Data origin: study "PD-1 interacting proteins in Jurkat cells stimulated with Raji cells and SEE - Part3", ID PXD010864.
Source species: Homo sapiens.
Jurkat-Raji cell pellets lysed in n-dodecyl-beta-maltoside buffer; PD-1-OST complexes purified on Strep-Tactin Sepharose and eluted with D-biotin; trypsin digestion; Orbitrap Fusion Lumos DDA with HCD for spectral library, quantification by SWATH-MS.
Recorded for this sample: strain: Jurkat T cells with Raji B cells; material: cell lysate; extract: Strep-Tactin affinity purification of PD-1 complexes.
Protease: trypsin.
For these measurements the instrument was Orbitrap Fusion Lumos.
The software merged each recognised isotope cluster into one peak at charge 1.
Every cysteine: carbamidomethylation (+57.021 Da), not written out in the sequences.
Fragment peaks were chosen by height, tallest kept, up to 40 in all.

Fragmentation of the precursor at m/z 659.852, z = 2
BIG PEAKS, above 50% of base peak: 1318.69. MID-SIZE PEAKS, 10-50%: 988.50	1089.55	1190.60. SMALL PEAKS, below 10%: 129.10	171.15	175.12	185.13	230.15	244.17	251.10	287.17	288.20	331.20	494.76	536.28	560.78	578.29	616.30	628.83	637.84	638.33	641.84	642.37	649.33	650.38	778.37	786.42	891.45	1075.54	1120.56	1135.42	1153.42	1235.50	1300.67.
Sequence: KTTPIEAASSGTR
Probability: 0.99
Alternative assignments: none
Elemental formula: C54H95N17O21
Calculated monoisotopic mass: 1317.6888 Da
Intensity explained: 74%
Backbone bonds with an ion: 8 of 12
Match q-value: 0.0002
Protein: Hematopoietic lineage cell-specific protein (HCLS1, P14317)
Position in protein: 224-236
Organism: Homo sapiens
Stretches of unproven order: A8-T12
Peak labels:
- 175.12: y1
- 230.15: b2
- 331.20: b3
- 494.76: y10 2+
- 536.28: y11-H2O 2+
- 578.29: y6
- 649.33: y7
- 778.37: y8
- 891.45: y9
- 988.50: y10
- 1089.55: y11
- 1190.60: y12
- 1318.69: precursor